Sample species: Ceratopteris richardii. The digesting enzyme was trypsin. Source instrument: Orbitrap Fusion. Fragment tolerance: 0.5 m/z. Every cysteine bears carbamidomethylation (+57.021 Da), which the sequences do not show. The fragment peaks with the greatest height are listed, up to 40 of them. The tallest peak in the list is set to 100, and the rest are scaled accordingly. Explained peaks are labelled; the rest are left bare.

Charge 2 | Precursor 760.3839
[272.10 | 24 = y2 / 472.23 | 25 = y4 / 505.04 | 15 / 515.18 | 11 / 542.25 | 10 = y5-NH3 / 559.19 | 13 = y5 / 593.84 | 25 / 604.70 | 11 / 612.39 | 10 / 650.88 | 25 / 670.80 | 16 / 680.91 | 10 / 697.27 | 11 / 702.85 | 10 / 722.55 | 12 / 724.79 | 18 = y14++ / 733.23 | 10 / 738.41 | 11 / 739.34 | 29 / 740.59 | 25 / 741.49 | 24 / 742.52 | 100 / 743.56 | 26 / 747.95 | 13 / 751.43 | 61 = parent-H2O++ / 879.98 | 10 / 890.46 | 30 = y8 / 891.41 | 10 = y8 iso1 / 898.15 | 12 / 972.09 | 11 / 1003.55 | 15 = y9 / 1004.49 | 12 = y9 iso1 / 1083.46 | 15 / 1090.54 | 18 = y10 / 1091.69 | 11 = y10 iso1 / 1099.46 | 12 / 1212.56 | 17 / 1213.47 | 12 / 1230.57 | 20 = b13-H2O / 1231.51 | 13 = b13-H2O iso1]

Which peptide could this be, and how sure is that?
AGTAESIETTSSLPR
Conf.: 99%
Close rivals: none in contention

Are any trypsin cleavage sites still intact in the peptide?
None present.

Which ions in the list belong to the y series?
y2, y4, y5, y8, y9, y10 and y14.